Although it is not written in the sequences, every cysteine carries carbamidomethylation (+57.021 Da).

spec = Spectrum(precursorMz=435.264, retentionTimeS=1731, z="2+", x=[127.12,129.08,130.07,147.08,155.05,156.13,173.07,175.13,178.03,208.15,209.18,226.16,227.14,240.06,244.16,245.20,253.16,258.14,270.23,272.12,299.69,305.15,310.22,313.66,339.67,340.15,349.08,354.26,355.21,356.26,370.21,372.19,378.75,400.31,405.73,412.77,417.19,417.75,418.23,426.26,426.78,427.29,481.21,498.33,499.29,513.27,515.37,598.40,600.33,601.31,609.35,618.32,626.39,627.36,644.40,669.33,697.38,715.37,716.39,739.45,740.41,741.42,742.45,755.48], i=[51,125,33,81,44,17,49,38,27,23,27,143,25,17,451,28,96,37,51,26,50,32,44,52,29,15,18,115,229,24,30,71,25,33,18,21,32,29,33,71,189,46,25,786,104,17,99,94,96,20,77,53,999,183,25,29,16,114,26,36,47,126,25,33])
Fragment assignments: {"147.08": "y1", "244.16": "y2", "372.19": "y3", "600.33": "y5", "378.75": "y6++", "270.23": "b2", "498.33": "b4", "626.39": "b5", "129.08": "y1-H2O", "226.16": "y2-H2O", "354.26": "y3-H2O", "739.45": "y6-NH3", "253.16": "b2-NH3", "481.21": "b4-NH3", "609.35": "b5-NH3", "598.40": "a5", "355.21": "y3-NH3 or a3", "499.29": "b4 isotope", "601.31": "y5 isotope", "627.36": "b5 isotope"}
Call: LRLDQPK [leaning]

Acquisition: Organism of origin: Homo sapiens. The peptides result from digestion with trypsin. Spectra were recorded on Orbitrap Fusion Lumos using HCD fragmentation. Fragment tolerance: 0.5 m/z.